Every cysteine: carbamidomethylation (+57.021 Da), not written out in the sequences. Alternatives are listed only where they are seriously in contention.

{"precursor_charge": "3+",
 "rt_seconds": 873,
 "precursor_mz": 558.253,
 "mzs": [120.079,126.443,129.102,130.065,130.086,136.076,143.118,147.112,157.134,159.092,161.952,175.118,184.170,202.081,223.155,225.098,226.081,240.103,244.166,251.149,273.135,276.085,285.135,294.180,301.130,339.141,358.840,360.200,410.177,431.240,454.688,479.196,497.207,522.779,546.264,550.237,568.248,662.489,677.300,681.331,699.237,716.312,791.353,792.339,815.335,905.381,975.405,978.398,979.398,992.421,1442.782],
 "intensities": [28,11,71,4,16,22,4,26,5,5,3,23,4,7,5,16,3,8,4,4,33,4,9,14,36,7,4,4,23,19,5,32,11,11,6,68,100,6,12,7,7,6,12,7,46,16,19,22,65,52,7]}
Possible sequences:
1. HSNASAISNNMDHFK - 99%
Molecular formula: C69H105N23O24S | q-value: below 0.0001 | Protein: Hyaluronan/mRNA-binding protein domain-containing protein (SMACR_05573, A0A8S8ZAA4) | Location: 75-89 | Precursor neutral mass: 1671.737 Da | Order taken from the database: H1-S2
Ion assignments:
- imm(F), 120.079
- y1-H2O, 129.102
- y1-NH3, 130.086
- y1, 147.112
- internal SN, 202.081
- b2, 225.098
- b5-H2O++, 240.103
- internal HF, 285.135
- y2, 294.180
- b3, 339.141
- b4, 410.177
- y3, 431.240
- b5-H2O, 479.196
- b5, 497.207
- y4, 546.264
- b6-H2O, 550.237
- b6, 568.248
- y5, 677.300
- b7, 681.331
- y13-NH3++, 716.312
- y6, 791.353
- y7, 905.381
- y8-NH3, 975.405
- y8, 992.421

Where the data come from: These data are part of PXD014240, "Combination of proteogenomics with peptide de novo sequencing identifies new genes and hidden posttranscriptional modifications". Taxon: Sordaria macrospora. The sample: strain: R19027 (wild type); genotype: wild type; genome: PRJNA391581; material: mycelium; time: 7 days; medium: BMM liquid medium; method: trypsin digestion, pH 8. Proteolysis was carried out with trypsin.